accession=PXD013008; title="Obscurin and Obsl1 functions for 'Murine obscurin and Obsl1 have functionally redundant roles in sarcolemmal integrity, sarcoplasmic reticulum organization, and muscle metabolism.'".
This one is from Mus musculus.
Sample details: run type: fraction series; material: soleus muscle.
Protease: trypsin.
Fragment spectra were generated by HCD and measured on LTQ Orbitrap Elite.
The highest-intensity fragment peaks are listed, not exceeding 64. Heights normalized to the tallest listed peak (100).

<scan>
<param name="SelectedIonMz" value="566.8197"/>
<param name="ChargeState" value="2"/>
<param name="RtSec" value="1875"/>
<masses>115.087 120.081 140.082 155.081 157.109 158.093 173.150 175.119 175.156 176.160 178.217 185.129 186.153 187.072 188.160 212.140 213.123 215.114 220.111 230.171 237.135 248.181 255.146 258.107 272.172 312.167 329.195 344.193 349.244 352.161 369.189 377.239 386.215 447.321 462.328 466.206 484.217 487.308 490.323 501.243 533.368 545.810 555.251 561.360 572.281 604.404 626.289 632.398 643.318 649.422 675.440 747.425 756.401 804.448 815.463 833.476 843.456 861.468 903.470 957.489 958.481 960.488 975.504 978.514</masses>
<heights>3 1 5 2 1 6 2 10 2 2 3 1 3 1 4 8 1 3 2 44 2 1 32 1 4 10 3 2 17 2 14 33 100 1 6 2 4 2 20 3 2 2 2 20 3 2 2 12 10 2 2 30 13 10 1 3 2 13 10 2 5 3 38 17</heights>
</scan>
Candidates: {"(tmt)-FIAADGGPR": "99%"}
Mods: a TMT 6/10/11-plex tag on the N-terminus
Intensity explained: 77%
Backbone bonds with an ion: 8 of 8
Protein's organism: Mus musculus
Neutral mass: 1131.625 Da
Residues whose order the peaks leave open: none
Identified fragments: 120.08 (immonium F), 155.08 (int GP), 157.11 (y1-H2O), 158.09 (y1-NH3), 175.12 (y1), 185.13 (int IA), 187.07 (int AD), 230.17 (cleaved tag), 255.15 (y2-NH3), 258.11 (int AAD), 272.17 (y2), 312.17 (y3-NH3), 329.20 (y3), 349.24 (a1), 369.19 (y4-NH3), 377.24 (b1), 386.22 (y4), 462.33 (a2), 484.22 (y5-NH3), 490.32 (b2), 501.24 (y5), 533.37 (a3), 555.25 (y6-NH3), 561.36 (b3), 572.28 (y6), 604.40 (a4), 626.29 (y7-NH3), 632.40 (b4), 643.32 (y7), 747.43 (b5), 756.40 (y8), 804.45 (b6), 833.48 (a7), 843.46 (b7-H2O), 861.47 (b7)